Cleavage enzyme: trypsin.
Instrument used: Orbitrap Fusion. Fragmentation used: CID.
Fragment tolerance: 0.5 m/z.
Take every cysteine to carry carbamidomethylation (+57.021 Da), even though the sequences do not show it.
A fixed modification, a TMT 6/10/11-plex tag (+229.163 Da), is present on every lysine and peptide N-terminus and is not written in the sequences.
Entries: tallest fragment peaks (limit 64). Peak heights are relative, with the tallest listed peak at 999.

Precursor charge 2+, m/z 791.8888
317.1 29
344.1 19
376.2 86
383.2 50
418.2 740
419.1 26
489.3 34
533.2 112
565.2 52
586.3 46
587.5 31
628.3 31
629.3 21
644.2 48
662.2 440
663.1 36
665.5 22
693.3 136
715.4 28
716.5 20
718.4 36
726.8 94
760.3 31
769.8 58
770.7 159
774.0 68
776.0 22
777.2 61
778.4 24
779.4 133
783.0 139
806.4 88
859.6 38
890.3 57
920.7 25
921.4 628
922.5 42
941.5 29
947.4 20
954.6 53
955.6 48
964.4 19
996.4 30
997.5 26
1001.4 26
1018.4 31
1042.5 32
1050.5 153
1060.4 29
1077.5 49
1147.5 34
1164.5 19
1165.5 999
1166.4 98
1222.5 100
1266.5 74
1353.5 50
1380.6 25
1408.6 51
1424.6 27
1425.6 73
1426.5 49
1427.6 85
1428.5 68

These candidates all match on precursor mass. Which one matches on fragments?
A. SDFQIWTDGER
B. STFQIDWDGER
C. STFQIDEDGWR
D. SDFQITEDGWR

STFQIDEDGWR (C).

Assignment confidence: almost certain, 99%
Explained peaks: 1165.5 y9, 418.2 y3 or b2, 921.4 b6, 662.2 y5, 1050.5 b7, 783.0 precursor-18^2, 693.3 b4, 533.2 y4, 1222.5 b9, 1166.4 y9 isotope, 806.4 b5, 1266.5 y10, 777.2 y6, 890.3 y7, 565.2 b3, 1408.6 b10, 644.2 y5-18, 922.5 b6 isotope, 663.1 y5 isotope, 760.3 y6-17, 1018.4 y8, 317.1 b1, 1001.4 y8-17, 1380.6 a10, 665.5 a4, 344.1 y2-17